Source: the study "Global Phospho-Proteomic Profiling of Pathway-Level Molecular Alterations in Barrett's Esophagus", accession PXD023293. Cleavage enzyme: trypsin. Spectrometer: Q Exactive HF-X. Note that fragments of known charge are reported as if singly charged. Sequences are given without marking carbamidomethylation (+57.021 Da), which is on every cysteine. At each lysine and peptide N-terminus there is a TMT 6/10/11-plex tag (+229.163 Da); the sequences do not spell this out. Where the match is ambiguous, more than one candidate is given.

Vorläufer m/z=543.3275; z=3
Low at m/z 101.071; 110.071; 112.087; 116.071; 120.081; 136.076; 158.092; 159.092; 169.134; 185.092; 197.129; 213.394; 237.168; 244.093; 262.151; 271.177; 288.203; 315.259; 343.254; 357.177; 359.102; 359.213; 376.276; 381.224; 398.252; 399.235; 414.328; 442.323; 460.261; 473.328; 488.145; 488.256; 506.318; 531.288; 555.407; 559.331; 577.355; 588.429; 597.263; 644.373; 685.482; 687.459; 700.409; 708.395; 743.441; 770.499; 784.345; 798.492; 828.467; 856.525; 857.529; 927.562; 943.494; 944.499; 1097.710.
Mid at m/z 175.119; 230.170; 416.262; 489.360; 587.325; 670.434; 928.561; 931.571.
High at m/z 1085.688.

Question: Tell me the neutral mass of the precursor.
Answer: The neutral mass is 1626.961 Da, from (m/z − 1.00728) × 3.

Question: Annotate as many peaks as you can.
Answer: {"376.276": "y(1) +K", "489.360": "y(2) +L", "588.429": "y(3) +V", "685.482": "y(4) +P", "928.561": "y(6) +QD", "359.213": "b(1) +E", "488.256": "b(2) +E", "587.325": "b(3) +V", "700.409": "b(4) +L", "828.467": "b(5) +Q", "943.494": "b(6) +D", "460.261": "a(2)", "559.331": "a(3)", "357.177": "internal LQD", "101.071": "immonium Q", "230.170": "cleaved tag"}

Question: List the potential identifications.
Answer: EEVLQDPVLK
Chance of being right: 0.99
Other contenders: none in contention